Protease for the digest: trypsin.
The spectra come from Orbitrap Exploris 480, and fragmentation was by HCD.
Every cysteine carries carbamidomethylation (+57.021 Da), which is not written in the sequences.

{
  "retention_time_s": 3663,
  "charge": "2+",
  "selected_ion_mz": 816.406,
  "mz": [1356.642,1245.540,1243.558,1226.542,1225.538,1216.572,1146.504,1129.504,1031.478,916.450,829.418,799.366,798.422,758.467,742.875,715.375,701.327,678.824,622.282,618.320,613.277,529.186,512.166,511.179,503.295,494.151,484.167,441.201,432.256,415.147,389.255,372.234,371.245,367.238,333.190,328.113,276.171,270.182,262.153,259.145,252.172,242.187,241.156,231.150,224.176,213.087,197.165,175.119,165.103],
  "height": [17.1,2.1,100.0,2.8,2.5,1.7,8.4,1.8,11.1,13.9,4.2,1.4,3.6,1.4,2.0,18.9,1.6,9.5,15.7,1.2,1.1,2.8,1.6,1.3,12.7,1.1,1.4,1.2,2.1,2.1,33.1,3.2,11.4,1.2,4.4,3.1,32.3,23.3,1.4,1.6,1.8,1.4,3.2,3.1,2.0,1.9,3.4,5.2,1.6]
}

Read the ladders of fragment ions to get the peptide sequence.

The uncharged mass of the precursor at m/z 816.406 (2+) is 1630.797 Da.

y series, read from the C-terminus, starting from water plus a proton (19.018):
y1 175.119: +156.101 = R
y2 262.153: +87.034 = S
y3 333.190: +71.037 = A
y4 432.256: +99.066 = V
y5 503.295: +71.039 = A
y6 618.320: +115.025 = D
y7 715.375: +97.055 = P
y8 829.418: +114.043 = N
y9 916.450: +87.032 = S
y10 1031.478: +115.028 = D
y11 1146.504: +115.026 = D
y12 1243.558: +97.054 = P
y13 1356.642: +113.084 = L/I
Intact peptide (MH+) less the final y ion: 275.16 = a gap, perhaps F + K

b ladder from the N-terminus, baseline proton = 1.007:
b2 276.171: +275.164 = a gap, perhaps F + K
b3 389.255: +113.084 = L/I

That gives <gap 275.164>LPDDSNPDAVASR; these steps do not settle the rest. I and L are not distinguished.

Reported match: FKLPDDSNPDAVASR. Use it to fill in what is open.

- FK: calculated 275.163, observed 275.164
The whole peptide comes to 1630.795 Da, against 1630.797 measured.

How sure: very high, 99%
Peak annotations: 175.119 [y1] | 262.153 [y2] | 333.190 [y3] | 432.256 [y4] | 503.295 [y5] | 618.320 [y6] | 715.375 [y7] | 829.418 [y8] | 916.450 [y9] | 1031.478 [y10] | 1146.504 [y11] | 1243.558 [y12] | 622.282 [y12 2+] | 1356.642 [y13] | 678.824 [y13 2+] | 742.875 [y14 2+] | 276.171 [b2] | 389.255 [b3] | 1225.538 [y12-H2O] | 1226.542 [y12-NH3] | 613.277 [y12-H2O 2+] | 259.145 [b2-NH3] | 371.245 [b3-H2O] | 213.087 [internal PD] | 242.187 [internal KL] | 328.113 [internal PDD] | 415.147 [internal PDDS] | 441.201 [internal LPDD] | 529.186 [internal PDDSN]